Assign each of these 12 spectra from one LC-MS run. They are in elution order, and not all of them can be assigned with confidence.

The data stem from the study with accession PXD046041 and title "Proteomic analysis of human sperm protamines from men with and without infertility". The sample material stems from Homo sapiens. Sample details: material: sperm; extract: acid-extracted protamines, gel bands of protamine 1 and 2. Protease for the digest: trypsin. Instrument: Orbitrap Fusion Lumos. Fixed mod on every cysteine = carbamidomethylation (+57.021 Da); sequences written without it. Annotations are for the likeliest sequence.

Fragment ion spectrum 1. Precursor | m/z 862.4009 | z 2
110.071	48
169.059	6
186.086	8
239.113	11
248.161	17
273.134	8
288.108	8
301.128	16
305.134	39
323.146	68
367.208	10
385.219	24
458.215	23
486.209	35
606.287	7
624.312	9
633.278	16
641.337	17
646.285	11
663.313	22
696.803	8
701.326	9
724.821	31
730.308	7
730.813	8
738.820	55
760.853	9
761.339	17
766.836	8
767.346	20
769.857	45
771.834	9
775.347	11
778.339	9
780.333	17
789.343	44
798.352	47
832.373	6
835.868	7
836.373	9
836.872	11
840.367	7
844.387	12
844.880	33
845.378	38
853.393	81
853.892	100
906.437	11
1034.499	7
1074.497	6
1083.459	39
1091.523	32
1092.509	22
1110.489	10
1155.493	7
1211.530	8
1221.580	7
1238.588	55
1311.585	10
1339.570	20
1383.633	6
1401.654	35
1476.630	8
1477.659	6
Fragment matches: 248.161 (y2); 385.219 (y3); 641.337 (y5); 778.339 (y6); 906.437 (y7); 1034.499 (y8); 1091.523 (y9); 1238.588 (y10); 1401.654 (y11); 701.326 (y11^2); 769.857 (y12^2); 186.086 (b2); 323.146 (b3); 486.209 (b4); 633.278 (b5); 1083.459 (b9); 1211.530 (b10); 1339.570 (b11); 1476.630 (b12); 738.820 (b12^2); 789.343 (b13^2); 367.208 (y3-18); 624.312 (y5-17); 1074.497 (y9-17); 1383.633 (y11-18); 760.853 (y12-18^2); 761.339 (y12-17^2); 169.059 (b2-17); 305.134 (b3-18); 730.308 (b12-17^2); 780.333 (b13-18^2); 458.215 (a4); 1311.585 (a11); 853.393 (prec-18^2); 853.892 (prec-17^2); 239.113 (HT internal); 273.134 (HY-28 internal); 301.128 (HY internal); 110.071 (immonium H); 730.813 (b12-17^2 13C)
Best hit: GQHYFGQKDQQHTK plus a sodium ion in place of a proton (+21.982 Da), site not determined
ID confidence: fairly confident, 90%
Could also be: nothing close
Organism: Homo sapiens

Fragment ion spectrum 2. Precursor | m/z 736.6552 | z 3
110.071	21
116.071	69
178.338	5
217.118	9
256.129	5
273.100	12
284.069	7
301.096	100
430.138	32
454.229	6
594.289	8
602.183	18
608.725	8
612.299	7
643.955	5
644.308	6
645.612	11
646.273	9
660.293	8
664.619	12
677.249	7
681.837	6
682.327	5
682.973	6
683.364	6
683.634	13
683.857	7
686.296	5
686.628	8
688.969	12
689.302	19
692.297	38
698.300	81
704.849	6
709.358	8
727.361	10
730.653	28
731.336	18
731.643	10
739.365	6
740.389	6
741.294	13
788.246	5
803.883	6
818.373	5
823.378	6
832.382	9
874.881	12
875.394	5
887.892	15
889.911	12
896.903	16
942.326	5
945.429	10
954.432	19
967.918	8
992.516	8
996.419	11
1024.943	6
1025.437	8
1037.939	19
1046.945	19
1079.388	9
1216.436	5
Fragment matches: 116.071 (y1); 217.118 (y2); 727.361 (y8); 992.516 (y10); 739.365 (y15^2); 803.883 (y16^2); 889.911 (y18^2); 954.432 (y19^2); 301.096 (b2); 430.138 (b3); 602.183 (b5); 788.246 (b7); 942.326 (b9); 1079.388 (b10); 1216.436 (b11); 608.725 (b11^2); 677.249 (b12^2); 741.294 (b13^2); 874.881 (b16^2); 967.918 (b18^2); 996.419 (b19^2); 1046.945 (b20^2); 256.129 (y3-18); 612.299 (y7-18); 709.358 (y8-18); 945.429 (y19-18^2); 1037.939 (b20-18^2); 273.100 (a2); 730.653 (prec-18^3); 454.229 (PGLGE internal); 110.071 (immonium H)
Best hit: M[+31.9898]HEGDEGPGHHHKPGLGEGTP
ID confidence: fairly confident, 85%
Could also be: anything else, doubtful, 15%
Modifications: dioxidation on M1 | Mass error: -0.6 ppm | Organism: Homo sapiens | Stretches of unproven order: M1-H2, G4-D5, P8-G9, P14-L16, G17-E18

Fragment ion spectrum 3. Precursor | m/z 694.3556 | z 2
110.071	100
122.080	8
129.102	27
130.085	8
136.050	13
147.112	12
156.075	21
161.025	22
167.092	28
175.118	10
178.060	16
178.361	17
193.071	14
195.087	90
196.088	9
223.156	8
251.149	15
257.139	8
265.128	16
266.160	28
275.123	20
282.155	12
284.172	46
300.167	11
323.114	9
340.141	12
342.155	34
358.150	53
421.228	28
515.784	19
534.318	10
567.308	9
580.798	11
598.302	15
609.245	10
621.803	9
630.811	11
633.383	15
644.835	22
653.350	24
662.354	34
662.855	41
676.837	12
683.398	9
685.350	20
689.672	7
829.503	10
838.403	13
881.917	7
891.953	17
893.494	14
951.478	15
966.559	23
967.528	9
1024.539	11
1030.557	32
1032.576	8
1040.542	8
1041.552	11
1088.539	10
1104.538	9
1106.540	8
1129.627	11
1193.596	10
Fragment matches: -
Best hit: none found

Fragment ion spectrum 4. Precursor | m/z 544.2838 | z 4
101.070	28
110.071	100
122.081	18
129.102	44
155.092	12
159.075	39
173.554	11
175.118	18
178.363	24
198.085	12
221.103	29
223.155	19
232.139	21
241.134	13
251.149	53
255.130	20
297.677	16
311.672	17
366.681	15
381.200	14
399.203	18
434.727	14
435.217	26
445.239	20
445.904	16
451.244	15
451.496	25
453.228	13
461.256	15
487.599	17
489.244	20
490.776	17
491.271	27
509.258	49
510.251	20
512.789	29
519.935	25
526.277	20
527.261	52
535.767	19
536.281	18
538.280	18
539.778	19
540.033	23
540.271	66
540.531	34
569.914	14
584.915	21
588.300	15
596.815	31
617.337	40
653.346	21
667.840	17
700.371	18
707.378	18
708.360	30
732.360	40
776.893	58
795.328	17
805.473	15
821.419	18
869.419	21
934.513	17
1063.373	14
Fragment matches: 175.118 (y1); 232.139 (y2); 489.244 (y4); 617.337 (y5); 732.360 (y6); 366.681 (y6^2); 869.419 (y7); 435.217 (y7^2); 451.244 (y11^3); 776.893 (y14^2); 509.258 (b4); 255.130 (b4^2); 311.672 (b5^2); 540.271 (b10^2); 596.815 (b11^2); 653.346 (b12^2); 519.935 (b14^3); 667.840 (y11-17^2); 198.085 (b2-18); 588.300 (b11-17^2); 539.778 (prec-18^4); 540.033 (prec-17^4); 223.155 (HL-28 internal); 251.149 (HL internal); 101.070 (immonium Q); 110.071 (immonium H)
Best hit: SQRHLGGSQQLLHN[+0.9840]KQEGR
ID confidence: confident, 98%
Could also be: nothing close
Modifications: deamidation on N14 | Mass error: -1.8 ppm | Organism: Homo sapiens | Stretches of unproven order: S1-H4, G6-S8, Q16-E17

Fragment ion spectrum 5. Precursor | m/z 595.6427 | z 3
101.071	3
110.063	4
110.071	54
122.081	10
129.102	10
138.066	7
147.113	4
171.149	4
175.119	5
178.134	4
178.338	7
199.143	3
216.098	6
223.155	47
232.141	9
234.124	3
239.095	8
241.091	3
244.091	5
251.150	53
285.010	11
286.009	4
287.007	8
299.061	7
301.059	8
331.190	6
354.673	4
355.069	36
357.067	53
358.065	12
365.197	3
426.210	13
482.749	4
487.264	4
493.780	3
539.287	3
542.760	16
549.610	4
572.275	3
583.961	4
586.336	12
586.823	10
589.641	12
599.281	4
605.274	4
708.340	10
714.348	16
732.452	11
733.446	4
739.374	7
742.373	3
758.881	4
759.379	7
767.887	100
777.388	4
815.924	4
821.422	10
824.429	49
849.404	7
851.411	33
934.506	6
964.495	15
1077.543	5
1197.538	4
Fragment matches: 175.119 (y1); 232.141 (y2); 714.348 (y6); 851.411 (y7); 426.210 (y7^2); 964.495 (y8); 482.749 (y8^2); 539.287 (y9^2); 739.374 (y13^2); 767.887 (y14^2); 824.429 (y15^2); 251.150 (b2); 365.197 (b4); 708.340 (b7); 354.673 (b7^2); 821.422 (b8); 934.506 (b9); 777.388 (b14^2); 758.881 (y14-18^2); 759.379 (y14-17^2); 815.924 (y15-17^2); 223.155 (a2); 589.641 (prec-18^3); 216.098 (SQ internal); 101.071 (immonium Q); 110.071 (immonium H)
Best hit: HLGGSQQLLHN[-17.0265]KQEGR
ID confidence: tentative, 55%
Could also be: HLGGSQQLLHNKQ[-17.0265]EGR, doubtful, 20%; anything else, doubtful, 25%

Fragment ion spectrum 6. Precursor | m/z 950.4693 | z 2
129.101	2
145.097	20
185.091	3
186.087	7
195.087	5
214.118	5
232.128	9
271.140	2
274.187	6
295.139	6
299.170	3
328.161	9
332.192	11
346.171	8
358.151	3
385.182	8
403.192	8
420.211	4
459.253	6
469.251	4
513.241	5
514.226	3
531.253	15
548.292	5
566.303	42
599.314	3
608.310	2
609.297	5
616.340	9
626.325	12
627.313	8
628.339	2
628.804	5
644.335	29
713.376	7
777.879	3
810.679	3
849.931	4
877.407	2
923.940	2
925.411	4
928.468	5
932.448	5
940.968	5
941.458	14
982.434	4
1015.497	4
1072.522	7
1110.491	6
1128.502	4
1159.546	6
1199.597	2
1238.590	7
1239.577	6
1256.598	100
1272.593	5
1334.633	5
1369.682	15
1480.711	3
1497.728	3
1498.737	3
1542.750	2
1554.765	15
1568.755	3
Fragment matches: -
Best hit: no peptide assigned

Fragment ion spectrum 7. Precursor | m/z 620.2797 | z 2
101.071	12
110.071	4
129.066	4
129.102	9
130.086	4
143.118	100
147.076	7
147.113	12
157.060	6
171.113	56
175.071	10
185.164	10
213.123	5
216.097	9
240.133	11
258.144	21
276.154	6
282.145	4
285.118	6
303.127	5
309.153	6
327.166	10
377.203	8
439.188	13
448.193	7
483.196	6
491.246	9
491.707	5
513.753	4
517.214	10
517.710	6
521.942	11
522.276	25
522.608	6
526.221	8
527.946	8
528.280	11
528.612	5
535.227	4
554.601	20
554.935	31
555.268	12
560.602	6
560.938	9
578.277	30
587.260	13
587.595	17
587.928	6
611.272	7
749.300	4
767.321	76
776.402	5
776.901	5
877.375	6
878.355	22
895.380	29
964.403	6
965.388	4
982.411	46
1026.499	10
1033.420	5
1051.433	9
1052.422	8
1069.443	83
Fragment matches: 147.113 (y1); 895.380 (y9); 448.193 (y9^2); 982.411 (y10); 491.707 (y10^2); 1069.443 (y11); 535.227 (y11^2); 171.113 (b2); 258.144 (b3); 129.102 (y1-18); 130.086 (y1-17); 877.375 (y9-18); 878.355 (y9-17); 439.188 (y9-18^2); 964.403 (y10-18); 965.388 (y10-17); 483.196 (y10-17^2); 1051.433 (y11-18); 1052.422 (y11-17); 526.221 (y11-18^2); 240.133 (b3-18); 327.166 (b4-18); 143.118 (a2); 611.272 (prec-18^2); 147.076 (SS-28 internal); 157.060 (SS-18 internal); 175.071 (SS internal)
Best hit: GISSDGTAN[+0.9840]MTGK
ID confidence: tentative, 60%
Could also be: anything else, tentative, 40%

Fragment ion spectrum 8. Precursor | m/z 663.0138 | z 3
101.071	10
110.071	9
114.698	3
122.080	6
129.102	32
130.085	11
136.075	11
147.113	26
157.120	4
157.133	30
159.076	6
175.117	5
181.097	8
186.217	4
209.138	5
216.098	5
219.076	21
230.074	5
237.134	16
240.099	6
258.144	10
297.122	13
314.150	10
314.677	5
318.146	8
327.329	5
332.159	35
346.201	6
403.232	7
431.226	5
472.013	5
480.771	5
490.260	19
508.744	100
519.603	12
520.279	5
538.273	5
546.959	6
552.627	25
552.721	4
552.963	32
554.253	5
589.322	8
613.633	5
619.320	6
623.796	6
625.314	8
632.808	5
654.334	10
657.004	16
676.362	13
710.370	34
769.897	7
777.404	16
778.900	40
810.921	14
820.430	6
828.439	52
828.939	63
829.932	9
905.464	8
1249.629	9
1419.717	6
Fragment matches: 147.113 (y1); 403.232 (y4); 490.260 (y5); 589.322 (y6); 676.362 (y7); 777.404 (y8); 905.464 (y9); 1249.629 (y12); 1419.717 (y14); 710.370 (y14^2); 778.900 (y15^2); 519.603 (y15^3); 828.439 (y16^2); 552.627 (y16^3); 332.159 (b2); 431.226 (b3); 625.314 (b5); 129.102 (y1-18); 130.085 (y1-17); 258.144 (y2-17); 508.744 (y10-18^2); 769.897 (y15-18^2); 314.150 (b2-18); 657.004 (prec-18^3); 209.138 (VH-28 internal); 216.098 (SGA internal); 237.134 (VH internal); 318.146 (W[+31.9898]V internal); 101.071 (immonium Q); 110.071 (immonium H); 552.963 (y16^3 13C); 828.939 (y16^2 13C)
Best hit: LW[+31.9898]VHGLSKEQTSVSGAQK
ID confidence: fairly confident, 90%
Could also be: nothing close
Modifications: dioxidation on W2 | Mass error: +1.3 ppm | Organism: Homo sapiens | Stretches of unproven order: L1-W2, S7-E9, G15-Q17

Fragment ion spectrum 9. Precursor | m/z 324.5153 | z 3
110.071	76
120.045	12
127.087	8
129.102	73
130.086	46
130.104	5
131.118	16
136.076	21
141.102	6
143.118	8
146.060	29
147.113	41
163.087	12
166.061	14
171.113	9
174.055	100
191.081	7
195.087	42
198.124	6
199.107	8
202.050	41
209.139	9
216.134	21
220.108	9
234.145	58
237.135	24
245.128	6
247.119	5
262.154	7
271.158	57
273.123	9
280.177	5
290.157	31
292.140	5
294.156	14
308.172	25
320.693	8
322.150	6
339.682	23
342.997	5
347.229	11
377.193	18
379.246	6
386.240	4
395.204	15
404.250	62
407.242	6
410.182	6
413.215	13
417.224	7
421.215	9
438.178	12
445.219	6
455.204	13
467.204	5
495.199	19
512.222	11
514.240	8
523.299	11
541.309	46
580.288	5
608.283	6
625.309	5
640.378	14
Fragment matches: 147.113 (y1); 234.145 (y2); 347.229 (y3); 404.250 (y4); 541.309 (y5); 271.158 (y5^2); 640.378 (y6); 320.693 (y6^2); 625.309 (b5); 413.215 (b7^2); 129.102 (y1-18); 130.086 (y1-17); 216.134 (y2-18); 386.240 (y4-18); 523.299 (y5-18); 262.154 (y5-18^2); 421.215 (y7-17^2); 143.118 (GL-28 internal); 171.113 (GL internal); 195.087 (HG internal); 209.139 (VH-28 internal); 237.135 (VH internal); 294.156 (VHG internal); 308.172 (HGL internal); 395.204 (HGLS internal); 407.242 (VHGL internal); 455.204 (W[+31.9898]VH internal); 512.222 (W[+31.9898]VHG internal); 110.071 (immonium H)
Best hit: LW[+31.9898]VHGLSK
ID confidence: fairly confident, 90%
Could also be: nothing close
Modifications: dioxidation on W2 | Mass error: +0.5 ppm | Stretches of unproven order: L1-W2

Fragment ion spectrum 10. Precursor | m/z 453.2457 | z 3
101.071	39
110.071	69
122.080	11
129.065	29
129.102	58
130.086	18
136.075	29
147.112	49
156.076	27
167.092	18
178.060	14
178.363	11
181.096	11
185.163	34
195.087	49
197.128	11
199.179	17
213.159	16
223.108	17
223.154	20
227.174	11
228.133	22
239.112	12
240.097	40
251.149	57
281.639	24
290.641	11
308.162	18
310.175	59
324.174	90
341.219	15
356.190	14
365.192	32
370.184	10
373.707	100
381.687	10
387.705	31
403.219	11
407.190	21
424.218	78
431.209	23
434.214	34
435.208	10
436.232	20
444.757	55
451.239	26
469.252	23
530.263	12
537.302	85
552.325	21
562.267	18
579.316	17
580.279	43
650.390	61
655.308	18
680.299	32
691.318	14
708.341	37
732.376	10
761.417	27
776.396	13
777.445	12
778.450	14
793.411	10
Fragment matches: 147.112 (y1); 310.175 (y2); 424.218 (y3); 537.302 (y4); 650.390 (y5); 778.450 (y6); 251.149 (b2); 365.192 (b4); 580.279 (b6); 290.641 (b6^2); 708.341 (b7); 129.102 (y1-18); 130.086 (y1-17); 407.190 (y3-17); 761.417 (y6-17); 434.214 (b5-18); 562.267 (b6-18); 281.639 (b6-18^2); 691.318 (b7-17); 223.154 (a2); 199.179 (LL-28 internal); 227.174 (LL internal); 228.133 (LN internal); 341.219 (LLN internal); 101.071 (immonium Q); 110.071 (immonium H); 136.075 (immonium Y)
Best hit: HLGGSQQLLNYK
ID confidence: confident, 99%
Could also be: nothing close
Modifications: none | Mass error: +0.2 ppm | Organism: Homo sapiens | Specificity: one end was not made by the enzyme | Stretches of unproven order: H1-L2, S5-Q6

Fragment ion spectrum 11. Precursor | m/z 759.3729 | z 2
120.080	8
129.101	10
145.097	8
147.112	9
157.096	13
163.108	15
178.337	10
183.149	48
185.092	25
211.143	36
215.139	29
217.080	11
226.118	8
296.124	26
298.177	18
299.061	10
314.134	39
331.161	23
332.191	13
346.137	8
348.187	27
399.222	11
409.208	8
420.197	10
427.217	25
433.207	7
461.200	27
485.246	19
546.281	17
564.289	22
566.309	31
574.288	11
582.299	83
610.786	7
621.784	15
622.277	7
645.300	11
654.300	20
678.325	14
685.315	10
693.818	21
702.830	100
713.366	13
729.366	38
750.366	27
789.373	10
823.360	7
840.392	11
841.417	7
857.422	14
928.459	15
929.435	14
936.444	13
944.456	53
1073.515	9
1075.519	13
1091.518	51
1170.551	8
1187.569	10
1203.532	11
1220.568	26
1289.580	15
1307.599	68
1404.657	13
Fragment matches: -
Best hit: no confident match

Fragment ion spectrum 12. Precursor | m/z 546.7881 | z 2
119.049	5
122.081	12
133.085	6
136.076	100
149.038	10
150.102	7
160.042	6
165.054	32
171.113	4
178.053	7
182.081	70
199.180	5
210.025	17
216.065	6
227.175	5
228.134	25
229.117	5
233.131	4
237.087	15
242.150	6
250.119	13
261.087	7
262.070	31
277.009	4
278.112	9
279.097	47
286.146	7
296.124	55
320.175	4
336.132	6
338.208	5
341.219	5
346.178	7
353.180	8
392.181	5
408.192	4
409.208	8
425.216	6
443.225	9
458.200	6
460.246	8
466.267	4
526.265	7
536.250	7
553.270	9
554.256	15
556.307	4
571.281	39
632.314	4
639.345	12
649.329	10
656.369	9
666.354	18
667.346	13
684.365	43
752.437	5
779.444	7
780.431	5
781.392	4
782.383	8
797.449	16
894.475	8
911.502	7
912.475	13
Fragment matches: 296.124 (y2); 409.208 (y3); 458.200 (b4); 571.281 (b5); 684.365 (b6); 797.449 (b7); 278.112 (y2-18); 279.097 (y2-17); 392.181 (y3-17); 553.270 (b5-18); 554.256 (b5-17); 666.354 (b6-18); 779.444 (b7-18); 656.369 (a6); 171.113 (GL internal); 199.180 (LL-28 internal); 227.175 (LL internal); 136.076 (immonium Y)
Best hit: ERDGLLLYN
ID confidence: confident, 99%
Could also be: nothing close
Modifications: none | Mass error: +0.5 ppm | Organism: Homo sapiens | Specificity: one end was not made by the enzyme | Stretches of unproven order: E1-G4, Y8-N9